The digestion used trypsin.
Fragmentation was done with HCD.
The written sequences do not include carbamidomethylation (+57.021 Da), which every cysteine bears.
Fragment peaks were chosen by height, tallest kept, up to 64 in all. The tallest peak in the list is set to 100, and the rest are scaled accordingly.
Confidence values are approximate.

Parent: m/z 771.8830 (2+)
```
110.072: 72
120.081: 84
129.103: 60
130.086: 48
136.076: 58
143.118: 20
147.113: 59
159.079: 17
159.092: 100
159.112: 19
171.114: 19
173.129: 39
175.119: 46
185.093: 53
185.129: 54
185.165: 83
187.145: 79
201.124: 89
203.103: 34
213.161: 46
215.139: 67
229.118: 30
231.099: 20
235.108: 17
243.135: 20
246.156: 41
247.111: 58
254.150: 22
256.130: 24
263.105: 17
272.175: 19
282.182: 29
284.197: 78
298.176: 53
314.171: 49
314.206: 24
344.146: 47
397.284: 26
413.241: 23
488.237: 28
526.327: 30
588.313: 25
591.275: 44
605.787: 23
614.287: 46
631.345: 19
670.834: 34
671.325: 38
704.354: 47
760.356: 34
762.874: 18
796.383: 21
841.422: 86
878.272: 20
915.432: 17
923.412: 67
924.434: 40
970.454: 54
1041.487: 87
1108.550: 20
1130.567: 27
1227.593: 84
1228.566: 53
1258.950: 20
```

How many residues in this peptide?
Peptide length = 13 residues.

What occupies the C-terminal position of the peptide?
Arginine, written R.

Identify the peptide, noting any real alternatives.
1. TTIWAEHLSEEAR (confidence 99%)

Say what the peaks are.
Imm-W: 159.092
y9: 1041.487
y7: 841.422
y10: 1227.593
Imm-H: 110.072
y8: 970.454
b3-H2O: 298.176
b2-H2O: 185.093
y6: 704.354
y10^2: 614.287
y1: 175.119
y5: 591.275
y2: 246.156
y11^2: 670.834
b2: 203.103
y10-NH3^2: 605.787
prec-H2O^2: 762.874

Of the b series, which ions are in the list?
b2.

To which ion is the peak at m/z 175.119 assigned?
m/z 175.119 represents y1, namely the last residue (R), charge 1+.

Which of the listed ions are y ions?
y1, y2, y5, y6, y7, y8, y9, y10 and y11.

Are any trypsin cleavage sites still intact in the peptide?
No.